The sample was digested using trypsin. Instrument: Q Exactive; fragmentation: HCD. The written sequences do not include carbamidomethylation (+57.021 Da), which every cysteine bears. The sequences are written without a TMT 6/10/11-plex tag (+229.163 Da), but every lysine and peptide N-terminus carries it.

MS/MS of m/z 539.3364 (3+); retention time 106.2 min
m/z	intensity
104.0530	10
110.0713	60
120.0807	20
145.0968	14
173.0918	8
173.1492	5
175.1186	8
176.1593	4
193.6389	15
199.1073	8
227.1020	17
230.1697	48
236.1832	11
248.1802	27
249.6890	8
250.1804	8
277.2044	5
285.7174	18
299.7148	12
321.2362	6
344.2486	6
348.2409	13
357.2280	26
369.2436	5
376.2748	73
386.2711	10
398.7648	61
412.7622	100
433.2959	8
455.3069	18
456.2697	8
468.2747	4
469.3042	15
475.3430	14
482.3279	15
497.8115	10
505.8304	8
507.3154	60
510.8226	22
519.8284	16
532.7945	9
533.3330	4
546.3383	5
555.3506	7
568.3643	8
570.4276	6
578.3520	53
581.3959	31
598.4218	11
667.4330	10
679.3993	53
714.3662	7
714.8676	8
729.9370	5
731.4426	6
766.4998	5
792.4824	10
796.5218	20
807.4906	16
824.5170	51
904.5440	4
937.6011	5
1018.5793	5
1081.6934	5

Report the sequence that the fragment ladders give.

The precursor's neutral mass is 1614.987 Da, given m/z 539.3364 and charge 3+.

From a start of water plus a proton (19.018), the y ions read from the C-terminal end:
y1 376.2748: +357.2570 = K(+229.16)
y2 507.3154: +131.0406 = M
y3 578.3520: +71.0366 = A
y4 679.3993: +101.0473 = T
y5 792.4824: +113.0831 = L/I
y7 1018.5793: +226.0969 = a gap consistent with E + P
End of the y ladder to MH+: 597.42 = residues left unassigned

Start at 1.007 (a proton) and follow the b series from the N-terminus:
b1 386.2711: +385.2638 = R with the terminal +229.16
b3 598.4218: +212.1507 = a gap consistent with L/I + V
b5 824.5170: +226.0952 = a gap consistent with E + P
b6 937.6011: +113.0841 = L/I

Combined: R(212.1507 Da)(226.0952 Da)LTAMK. These steps give only the mass of each gap. Each L may be isoleucine.

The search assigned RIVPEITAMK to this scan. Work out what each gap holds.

Gap 212.1507 -> IV (212.152)
Gap 226.0952 -> PE (226.095)
The whole peptide comes to 1614.990 Da, against 1614.987 measured.

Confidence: 0.99
Peak annotations: 376.2748 = y1, 507.3154 = y2, 578.3520 = y3, 679.3993 = y4, 792.4824 = y5, 1018.5793 = y7, 386.2711 = b1, 193.6389 = b1^2+, 250.1804 = b2^2+, 598.4218 = b3, 299.7148 = b3^2+, 348.2409 = b4^2+, 824.5170 = b5, 412.7622 = b5^2+, 937.6011 = b6, 469.3042 = b6^2+, 519.8284 = b7^2+, 555.3506 = b8^2+, 482.3279 = b2-NH3, 581.3959 = b3-NH3, 807.4906 = b5-NH3, 510.8226 = b7-H2O^2+, 546.3383 = b8-H2O^2+, 570.4276 = a3, 796.5218 = a5, 533.3330 = precursor-H2O^3+, 145.0968 = int(TA-CO), 173.0918 = int(TA), 199.1073 = int(PE-CO), 227.1020 = int(PE), 104.0530 = M immonium, 230.1697 = tag ion